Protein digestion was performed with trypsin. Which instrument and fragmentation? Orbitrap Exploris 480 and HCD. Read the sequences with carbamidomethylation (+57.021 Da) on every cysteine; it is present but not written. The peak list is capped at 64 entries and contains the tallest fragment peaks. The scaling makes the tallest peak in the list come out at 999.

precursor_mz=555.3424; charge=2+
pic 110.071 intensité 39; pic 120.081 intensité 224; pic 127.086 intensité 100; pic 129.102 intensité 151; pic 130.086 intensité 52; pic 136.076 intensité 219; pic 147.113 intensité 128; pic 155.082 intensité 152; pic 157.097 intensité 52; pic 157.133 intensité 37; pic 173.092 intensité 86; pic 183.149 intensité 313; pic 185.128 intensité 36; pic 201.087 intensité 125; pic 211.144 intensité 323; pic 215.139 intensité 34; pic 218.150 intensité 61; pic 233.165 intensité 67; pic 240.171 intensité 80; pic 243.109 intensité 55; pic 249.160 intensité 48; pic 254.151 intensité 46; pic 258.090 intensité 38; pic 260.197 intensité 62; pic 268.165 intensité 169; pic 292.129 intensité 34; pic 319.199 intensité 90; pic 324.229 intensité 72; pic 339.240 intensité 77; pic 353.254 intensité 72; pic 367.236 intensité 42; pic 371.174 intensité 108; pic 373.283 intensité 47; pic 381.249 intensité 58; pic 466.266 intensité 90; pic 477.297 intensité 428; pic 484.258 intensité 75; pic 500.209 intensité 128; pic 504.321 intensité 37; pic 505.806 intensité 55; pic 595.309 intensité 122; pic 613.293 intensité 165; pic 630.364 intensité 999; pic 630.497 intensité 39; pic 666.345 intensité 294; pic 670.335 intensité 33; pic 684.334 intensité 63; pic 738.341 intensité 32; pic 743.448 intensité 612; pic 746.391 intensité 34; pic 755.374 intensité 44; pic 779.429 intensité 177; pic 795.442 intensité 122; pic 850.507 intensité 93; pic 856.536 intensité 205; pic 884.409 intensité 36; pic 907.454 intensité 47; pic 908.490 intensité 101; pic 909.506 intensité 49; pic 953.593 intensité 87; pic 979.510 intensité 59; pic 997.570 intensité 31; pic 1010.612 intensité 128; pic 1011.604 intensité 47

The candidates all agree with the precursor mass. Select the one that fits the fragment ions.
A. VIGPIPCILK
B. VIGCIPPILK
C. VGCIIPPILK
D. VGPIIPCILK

Chosen: D (VGPIIPCILK).

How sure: 0.99
Marked peaks: 630.364 [y5]; 743.448 [y6]; 477.297 [y8^2]; 211.144 [int(PI)]; 183.149 [int(PI-CO)]; 856.536 [y7]; 268.165 [int(GPI)]; 155.082 [int(GP)]; 129.102 [a2]; 147.113 [y1]; 1010.612 [y9]; 371.174 [int(IPC)]; 127.086 [int(GP-CO)]; 953.593 [y8]; 339.240 [a4]; 484.258 [int(IIPC)]; 324.229 [int(PII)]; 260.197 [y2]; 381.249 [int(GPII)]; 505.806 [y9^2]; 130.086 [y1-NH3]; 157.097 [b2]; 373.283 [y3]; 254.151 [b3]; 367.236 [b4]; 258.090 [int(PC)]